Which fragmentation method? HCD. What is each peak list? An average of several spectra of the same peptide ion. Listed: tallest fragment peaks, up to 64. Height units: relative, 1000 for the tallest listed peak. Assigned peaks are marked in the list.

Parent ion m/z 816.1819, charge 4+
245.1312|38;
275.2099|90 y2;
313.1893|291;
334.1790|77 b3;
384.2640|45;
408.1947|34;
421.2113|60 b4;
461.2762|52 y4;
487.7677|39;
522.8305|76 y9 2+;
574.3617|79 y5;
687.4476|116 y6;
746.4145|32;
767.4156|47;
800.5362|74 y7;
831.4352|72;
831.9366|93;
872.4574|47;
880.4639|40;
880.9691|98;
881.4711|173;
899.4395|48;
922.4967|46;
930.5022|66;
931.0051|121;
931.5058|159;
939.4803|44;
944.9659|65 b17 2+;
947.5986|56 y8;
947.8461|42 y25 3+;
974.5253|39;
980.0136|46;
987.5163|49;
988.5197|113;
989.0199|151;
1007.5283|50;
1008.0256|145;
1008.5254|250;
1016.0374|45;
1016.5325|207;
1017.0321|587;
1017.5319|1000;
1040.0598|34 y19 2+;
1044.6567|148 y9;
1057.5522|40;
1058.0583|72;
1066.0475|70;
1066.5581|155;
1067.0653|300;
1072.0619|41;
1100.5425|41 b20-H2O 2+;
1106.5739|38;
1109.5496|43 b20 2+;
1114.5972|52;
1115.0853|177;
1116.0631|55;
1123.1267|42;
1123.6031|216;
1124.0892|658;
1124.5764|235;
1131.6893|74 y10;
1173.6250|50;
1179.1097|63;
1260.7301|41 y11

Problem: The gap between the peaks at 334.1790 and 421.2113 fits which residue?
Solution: Observed difference: 87.0323. Matching residue: serine (S). Residue mass: 87.0320.

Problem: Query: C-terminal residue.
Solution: Lysine, K.

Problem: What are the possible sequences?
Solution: GYLSPYFINKPETGAVELESPFILLADKK with a sodium ion in place of a proton (+21.982 Da); the site is not settled, firm

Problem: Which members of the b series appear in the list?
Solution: b3, b4, b17 and b20.

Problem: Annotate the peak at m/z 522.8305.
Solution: That peak, m/z 522.8305, is y9 2+: the last 9 residues (PFILLADKK), charge 2+.